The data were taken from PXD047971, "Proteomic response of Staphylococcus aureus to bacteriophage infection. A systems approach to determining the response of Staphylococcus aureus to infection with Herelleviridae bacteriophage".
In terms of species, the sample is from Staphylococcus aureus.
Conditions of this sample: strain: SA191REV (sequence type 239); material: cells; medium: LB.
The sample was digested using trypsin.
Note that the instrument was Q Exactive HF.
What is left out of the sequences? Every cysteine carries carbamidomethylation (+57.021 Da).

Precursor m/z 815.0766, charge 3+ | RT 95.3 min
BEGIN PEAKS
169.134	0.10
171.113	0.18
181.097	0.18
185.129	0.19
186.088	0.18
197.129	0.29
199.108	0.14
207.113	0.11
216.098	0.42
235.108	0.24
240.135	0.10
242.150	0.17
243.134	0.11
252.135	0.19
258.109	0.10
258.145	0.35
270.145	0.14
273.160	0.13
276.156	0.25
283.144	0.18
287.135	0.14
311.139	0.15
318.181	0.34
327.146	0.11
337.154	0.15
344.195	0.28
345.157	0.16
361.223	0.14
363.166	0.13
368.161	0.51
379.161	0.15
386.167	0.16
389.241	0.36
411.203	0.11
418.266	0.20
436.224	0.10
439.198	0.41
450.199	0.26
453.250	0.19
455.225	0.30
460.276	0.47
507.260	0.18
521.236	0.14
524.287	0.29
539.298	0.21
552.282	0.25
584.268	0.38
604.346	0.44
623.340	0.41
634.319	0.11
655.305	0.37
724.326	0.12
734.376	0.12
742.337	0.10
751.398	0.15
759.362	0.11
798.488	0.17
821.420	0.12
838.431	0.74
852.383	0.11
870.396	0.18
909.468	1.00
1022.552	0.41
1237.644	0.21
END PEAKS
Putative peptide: LGFYAPTAGQEASQLASQYALEK
Confidence: 99%
Formula: C110H167N27O36
Error: +0.5 ppm
From protein: Pyruvate dehydrogenase E1 component subunit alpha (pdhA, P60089)
Organism: Staphylococcus aureus
Precursor neutral mass: 2442.208 Da
Stretches of unproven order: L1-G2, Y4-A5, P6-A8, G9-A12, S13-Q14, E22-K23
Fragment annotation: 276.156 [y2], 389.241 [y3], 460.276 [y4], 623.340 [y5], 751.398 [y6], 838.431 [y7], 909.468 [y8], 1022.552 [y9], 1237.644 [y11], 171.113 [b2], 318.181 [b3], 552.282 [b5], 821.420 [b8], 258.145 [y2-H2O], 734.376 [y6-NH3], 411.203 [y7-NH3++], 524.287 [a5], 252.135 [int. APT-H2O], 270.145 [int. APT], 287.135 [int. ASQ], 363.166 [int. QYA], 368.161 [int. GFY], 379.161 [int. SQY], 386.167 [int. AGQE], 439.198 [int. GFYA], 450.199 [int. ASQY], 455.225 [int. PTAGQ], 584.268 [int. PTAGQE]